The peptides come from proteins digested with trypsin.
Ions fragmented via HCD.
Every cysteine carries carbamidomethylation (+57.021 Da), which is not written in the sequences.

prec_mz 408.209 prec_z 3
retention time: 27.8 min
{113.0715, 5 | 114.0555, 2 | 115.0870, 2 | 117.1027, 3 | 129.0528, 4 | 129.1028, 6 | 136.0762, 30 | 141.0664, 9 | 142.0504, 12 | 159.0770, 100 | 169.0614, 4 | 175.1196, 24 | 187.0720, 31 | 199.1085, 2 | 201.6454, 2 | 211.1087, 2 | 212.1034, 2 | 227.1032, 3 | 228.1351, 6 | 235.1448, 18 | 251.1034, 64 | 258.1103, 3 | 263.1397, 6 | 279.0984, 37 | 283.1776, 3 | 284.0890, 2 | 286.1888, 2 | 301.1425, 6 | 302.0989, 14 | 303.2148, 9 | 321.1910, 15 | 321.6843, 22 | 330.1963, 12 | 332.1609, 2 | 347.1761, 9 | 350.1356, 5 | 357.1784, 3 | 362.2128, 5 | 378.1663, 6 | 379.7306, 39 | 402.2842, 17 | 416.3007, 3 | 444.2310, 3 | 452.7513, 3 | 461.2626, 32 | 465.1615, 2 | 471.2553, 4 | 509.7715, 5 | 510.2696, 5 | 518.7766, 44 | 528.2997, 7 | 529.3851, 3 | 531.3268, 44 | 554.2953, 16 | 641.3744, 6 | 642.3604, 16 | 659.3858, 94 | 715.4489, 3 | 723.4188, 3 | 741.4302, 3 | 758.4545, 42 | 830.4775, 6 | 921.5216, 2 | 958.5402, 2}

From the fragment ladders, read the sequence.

With m/z 408.209 and charge 3+, the precursor has a neutral mass of 1221.605 Da.

y series | from C-terminus | start H2O + H+ (19.018):
y1 175.1196: +156.1018 = R
y2 303.2148: +128.0952 = K
y3 402.2842: +99.0694 = V
y4 531.3268: +129.0426 = E
y5 659.3858: +128.0590 = Q
y6 758.4545: +99.0687 = V
y7 921.5216: +163.0671 = Y
The last y ion falls 301.09 short of MH+, which corresponds to a gap, perhaps D + W

From the N-terminus, the b series, with one proton (1.007) as its origin:
b? 187.0720: +186.0647 = a gap, perhaps W, or A + D, or E + G
b? 302.0989: +115.0269 = D
b? 465.1615: +163.0626 = Y

Putting the steps together: {186.0647}DYVQEVKR. This is not a full sequence.

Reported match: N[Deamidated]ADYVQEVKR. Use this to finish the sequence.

N[Deamidated]A accounts for the 186.0647 gap (calc. 186.064).
Whole peptide: calculated 1221.599 Da, measured 1221.605.

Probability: 99%
Peak labels: 175.12 -> y1; 303.21 -> y2; 402.28 -> y3; 201.65 -> y3(2+); 531.33 -> y4; 659.39 -> y5; 330.20 -> y5(2+); 758.45 -> y6; 379.73 -> y6(2+); 921.52 -> y7; 461.26 -> y7(2+); 518.78 -> y8(2+); 554.30 -> y9(2+); 187.07 -> b2; 302.10 -> b3; 465.16 -> b4; 286.19 -> y2-NH3; 641.37 -> y5-H2O; 642.36 -> y5-NH3; 321.19 -> y5-H2O(2+); 321.68 -> y5-NH3(2+); 741.43 -> y6-NH3; 452.75 -> y7-NH3(2+); 509.77 -> y8-H2O(2+); 169.06 -> b2-H2O; 284.09 -> b3-H2O; 159.08 -> a2; 228.14 -> internal VQ; 235.14 -> internal YV-CO; 251.10 -> internal DY-CO; 258.11 -> internal QE; 263.14 -> internal YV; 279.10 -> internal DY; 350.14 -> internal ADY; 357.18 -> internal VQE; 378.17 -> internal DYV; 136.08 -> imm Y; 510.27 -> y8-H2O(2+) isotope